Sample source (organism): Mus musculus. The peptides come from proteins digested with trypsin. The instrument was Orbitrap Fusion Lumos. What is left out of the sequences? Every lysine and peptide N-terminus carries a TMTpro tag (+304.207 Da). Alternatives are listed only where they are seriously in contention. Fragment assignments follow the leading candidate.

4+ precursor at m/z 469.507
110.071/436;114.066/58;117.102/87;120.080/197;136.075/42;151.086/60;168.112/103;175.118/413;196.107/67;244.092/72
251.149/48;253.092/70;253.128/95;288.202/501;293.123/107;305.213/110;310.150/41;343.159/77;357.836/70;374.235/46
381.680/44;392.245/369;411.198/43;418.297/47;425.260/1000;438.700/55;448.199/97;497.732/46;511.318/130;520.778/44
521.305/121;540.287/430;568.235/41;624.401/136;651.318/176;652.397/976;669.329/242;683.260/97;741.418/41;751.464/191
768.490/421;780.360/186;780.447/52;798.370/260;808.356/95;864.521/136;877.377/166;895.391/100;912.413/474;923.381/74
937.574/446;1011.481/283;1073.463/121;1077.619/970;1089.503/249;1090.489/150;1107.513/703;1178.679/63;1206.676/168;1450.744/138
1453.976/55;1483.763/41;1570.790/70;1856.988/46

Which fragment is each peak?
y_3 at 425.260; y_2 at 288.202; y_7 at 912.413; imm(H) at 110.071; y_4 at 540.287; y_1 at 175.118; y_6 at 798.370; y_5 at 669.329; imm(F) at 120.080; y_6-H2O at 780.360; y_5-H2O at 651.318; b_7 at 1206.676; b_9 at 1450.744; cleaved tag at 305.213; y_7-NH3 at 895.391; y_7-NH3++ at 448.199; b_10-NH3 at 1570.790; a_7 at 1178.679

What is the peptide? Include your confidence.
1. FLVWINEEDHLR	0.98

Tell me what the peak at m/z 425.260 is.
The ion observed at m/z 425.260 is y_3. It represents the last 3 residues (HLR), charge 1+.